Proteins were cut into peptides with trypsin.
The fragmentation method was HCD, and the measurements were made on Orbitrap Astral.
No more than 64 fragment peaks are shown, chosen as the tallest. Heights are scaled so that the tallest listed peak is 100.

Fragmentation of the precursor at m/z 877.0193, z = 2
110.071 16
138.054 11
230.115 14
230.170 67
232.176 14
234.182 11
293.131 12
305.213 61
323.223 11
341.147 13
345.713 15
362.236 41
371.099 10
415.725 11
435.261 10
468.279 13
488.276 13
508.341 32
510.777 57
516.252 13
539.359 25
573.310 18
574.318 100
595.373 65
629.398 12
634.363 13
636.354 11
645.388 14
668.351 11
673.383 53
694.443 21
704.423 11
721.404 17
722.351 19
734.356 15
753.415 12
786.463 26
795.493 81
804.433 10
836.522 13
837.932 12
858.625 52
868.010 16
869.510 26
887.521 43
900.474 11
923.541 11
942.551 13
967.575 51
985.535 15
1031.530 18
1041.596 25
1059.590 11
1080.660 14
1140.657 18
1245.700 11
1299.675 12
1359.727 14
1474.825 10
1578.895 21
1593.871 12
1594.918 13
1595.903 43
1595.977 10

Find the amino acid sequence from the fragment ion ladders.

The precursor has m/z 877.0193 and charge 2+, which gives a neutral mass of 1752.024 Da.

We read the y series from the C-terminus, starting from water plus a proton (19.018):
y2 508.341: +489.323 = a gap that fits G + K(+304.21) (order open)
y3 595.373: +87.032 = S
y4 694.443: +99.070 = V
y5 795.493: +101.050 = T
y7 967.575: +172.082 = a gap that fits A + T (order open)
y8 1080.660: +113.085 = L/I
From: last y ion; to: whole peptide (MH+); difference: 672.37 = a stretch that the mass alone does not identify

b ladder, starting at 1.007 for a proton, read from the N-terminus:
b1 362.236: +361.229 = G with the terminal +304.21
b3 574.318: +212.082 = a gap that fits D + P (order open)
b4 673.383: +99.065 = V
b5 786.463: +113.080 = L/I
b6 887.521: +101.058 = T
b? 1245.700: +358.179 = a stretch that the mass alone does not identify
Final b -> MH+ less water: 489.32 = a gap that fits G + K(+304.21) (order open)

Given the precursor mass, the b ion at 887.521 and the y ion at 795.493 break bonds that are 71.02 apart: A

The steps fix [TMTpro]-G{212.082}VLTATVS{489.323}, where a mass stands for residues that they leave open. L is written for L/I.

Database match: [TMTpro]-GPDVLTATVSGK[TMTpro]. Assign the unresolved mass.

212.082: PD, 212.080 by calculation
489.323: GK[TMTpro], 489.324 by calculation
Its calculated mass is 1752.028 Da, and the precursor gives 1752.024.

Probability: 0.99
Matched peaks: tag ion = 305.213, b1 = 362.236, y2 = 508.341, b3 = 574.318, y3 = 595.373, a4 = 645.388, b4 = 673.383, y4 = 694.443, b5 = 786.463, y5 = 795.493, prec-H2O++ = 868.010, b6-H2O = 869.510, b6 = 887.521, y7 = 967.575, b8-H2O = 1041.596, y8 = 1080.660, b9-H2O = 1140.657, b10 = 1245.700